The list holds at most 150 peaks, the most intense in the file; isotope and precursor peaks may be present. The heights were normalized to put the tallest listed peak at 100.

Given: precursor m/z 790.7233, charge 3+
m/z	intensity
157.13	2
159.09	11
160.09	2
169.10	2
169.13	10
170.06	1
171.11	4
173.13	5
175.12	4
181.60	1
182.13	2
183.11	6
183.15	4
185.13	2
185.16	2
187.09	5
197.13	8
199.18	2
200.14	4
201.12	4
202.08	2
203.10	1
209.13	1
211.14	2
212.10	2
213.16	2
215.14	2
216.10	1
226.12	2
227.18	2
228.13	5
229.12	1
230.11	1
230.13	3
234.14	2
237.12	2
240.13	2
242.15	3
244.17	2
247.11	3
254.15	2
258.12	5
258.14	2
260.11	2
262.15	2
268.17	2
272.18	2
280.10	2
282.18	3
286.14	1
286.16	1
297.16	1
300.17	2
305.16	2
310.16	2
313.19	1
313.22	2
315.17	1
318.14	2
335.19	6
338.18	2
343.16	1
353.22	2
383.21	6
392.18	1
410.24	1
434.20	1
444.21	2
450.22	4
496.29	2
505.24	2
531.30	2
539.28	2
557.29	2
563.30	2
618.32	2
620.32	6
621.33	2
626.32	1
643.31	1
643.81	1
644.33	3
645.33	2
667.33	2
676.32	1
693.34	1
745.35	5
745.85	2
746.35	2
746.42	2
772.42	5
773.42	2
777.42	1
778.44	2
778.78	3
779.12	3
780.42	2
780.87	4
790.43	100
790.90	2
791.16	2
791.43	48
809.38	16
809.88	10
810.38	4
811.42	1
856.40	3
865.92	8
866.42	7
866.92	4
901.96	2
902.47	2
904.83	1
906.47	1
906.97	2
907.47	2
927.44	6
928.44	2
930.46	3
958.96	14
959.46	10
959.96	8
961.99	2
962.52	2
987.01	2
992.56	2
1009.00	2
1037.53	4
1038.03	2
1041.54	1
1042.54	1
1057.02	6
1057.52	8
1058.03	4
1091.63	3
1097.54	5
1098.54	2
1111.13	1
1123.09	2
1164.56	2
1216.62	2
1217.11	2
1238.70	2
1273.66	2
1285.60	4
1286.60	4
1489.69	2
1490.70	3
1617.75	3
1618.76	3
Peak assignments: 693.34: y5+; 856.40: y6+; 927.44: y7+; 1097.54: y9+; 1285.60: y11+; 643.31: y11++; 1489.69: y13+; 745.35: y13++; 780.87: y14++; 1617.75: y15+; 809.38: y15++; 865.92: y16++; 958.96: y17++; 1057.02: y19++; 258.12: b2+; 258.14: y2-H2O+; 230.13: a2+; 242.15: LGA internal; 383.21: WPV internal; 496.29: PVWL internal; 159.09: immonium W; 160.09: immonium W 13C; 643.81: y11++ 13C; 745.85: y13++ 13C; 746.35: y13++ 13C2; 809.88: y15++ 13C; 810.38: y15++ 13C2; 866.42: y16++ 13C; 866.92: y16++ 13C2; 928.44: y7+ 13C; 959.46: y17++ 13C; 959.96: y17++ 13C2; 1057.52: y19++ 13C; 1058.03: y19++ 13C2; 1098.54: y9+ 13C; 1286.60: y11+ 13C; 1490.70: y13+ 13C; 1618.76: y15+ 13C
Proposed peptide: AWPVWLGAGFGMGIAYRTC[Carbamidomethyl]EK (confidence 0.99)
Modified residues: carbamidomethylation on C19
Monoisotopic mass: 2369.1449 Da
Error: +1.3 ppm
Cleavages seen: 11 of 20
Neutral mass: 2369.148 Da

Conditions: Species sampled: Drosophila melanogaster. Conditions of this sample: material: ovary; genotype: transgenic Zucchini-TurboID; treatment: bait: Zucchini-TurboID; extract: streptavidin-enriched biotinylated peptides. Protease for the digest: trypsin. These are HCD spectra acquired on Orbitrap Eclipse.